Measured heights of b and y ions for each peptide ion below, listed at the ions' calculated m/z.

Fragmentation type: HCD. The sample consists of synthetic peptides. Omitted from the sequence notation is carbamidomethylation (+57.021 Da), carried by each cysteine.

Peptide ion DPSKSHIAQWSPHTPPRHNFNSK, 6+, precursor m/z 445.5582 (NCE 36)
1096.565 8 = y9
999.512 4 = y8
964.485 5 = b9
759.882 4 = y13^2
716.366 12 = y12^2
667.839 8 = y11^2
652.305 18 = b6
635.315 4 = y16^3
599.310 39 = y10^2
557.274 5 = b15^3
548.786 71 = y9^2
506.924 4 = y13^3
500.260 19 = y8^2
495.256 13 = y4
482.746 15 = b9^2
477.913 27 = y12^3
445.562 38 = y11^3
428.214 9 = b4
418.717 12 = b8^2
383.198 9 = b7^2
366.193 3 = y9^3
348.188 30 = y3
326.656 7 = b6^2
300.119 4 = b3
248.132 3 = y4^2
234.145 54 = y2
213.087 19 = b2
147.113 100 = y1

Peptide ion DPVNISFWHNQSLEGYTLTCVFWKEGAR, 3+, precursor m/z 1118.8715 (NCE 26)
1687.826 12 = y14
1522.230 35 = y25^2
1467.741 32 = y12
1465.208 17 = y24^2
1408.666 100 = y23^2
1366.694 42 = y11
1365.150 32 = y22^2
1338.623 8 = b11
1291.616 54 = y21^2
1253.609 78 = y10
1198.576 79 = y20^2
1152.562 58 = y9
1130.047 49 = y19^2
1102.026 10 = b19^2
1096.521 19 = b9
1073.025 12 = y18^2
1051.503 11 = b18^2
1008.996 13 = y17^2
994.961 19 = b17^2
992.531 31 = y8
959.462 30 = b8
944.437 19 = b16^2
908.938 14 = y15^2
893.463 53 = y7
862.905 30 = b15^2
844.417 42 = y14^2
834.394 15 = b14^2
815.906 14 = y13^2
773.383 12 = b7
746.394 44 = y6
734.374 38 = y12^2
713.331 11 = b12^2
683.850 23 = y11^2
627.308 32 = y10^2
626.314 26 = b6
576.785 12 = y9^2
560.315 32 = y5
539.282 91 = b5
432.220 30 = y4
426.198 100 = b4
312.155 43 = b3
303.178 39 = y3
213.087 27 = b2
175.119 20 = y1

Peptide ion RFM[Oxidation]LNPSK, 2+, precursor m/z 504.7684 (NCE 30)
862.424 19 = b7
852.428 5 = y7
705.360 1 = y6
678.339 100 = b5
564.296 11 = b4
451.212 12 = b3
445.241 4 = y4
431.716 5 = b7^2
388.200 3 = b6^2
339.673 19 = b5^2
331.198 46 = y3
304.177 2 = b2
234.145 8 = y2
147.113 41 = y1

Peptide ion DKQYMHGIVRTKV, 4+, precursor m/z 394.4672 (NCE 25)
772.504 8 = y7
535.251 23 = b4
520.805 12 = y9^2
487.278 30 = y12^3
486.594 28 = b12^3
455.285 100 = y8^2
444.580 21 = y11^3
402.179 17 = b6^2
401.894 13 = y10^3
386.756 62 = y7^2
372.188 6 = b3
303.859 26 = y8^3
301.703 4 = y5^2
244.129 13 = b2
118.086 15 = y1

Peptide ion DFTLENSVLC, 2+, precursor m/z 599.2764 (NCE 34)
906.420 1 = b8
807.352 3 = b7
721.319 1 = y6
720.320 1 = b6
606.277 4 = b5
592.276 1 = y5
478.233 1 = y4
477.234 2 = b4
391.201 1 = y3
364.150 10 = b3
292.133 42 = y2
263.103 8 = b2
179.048 100 = y1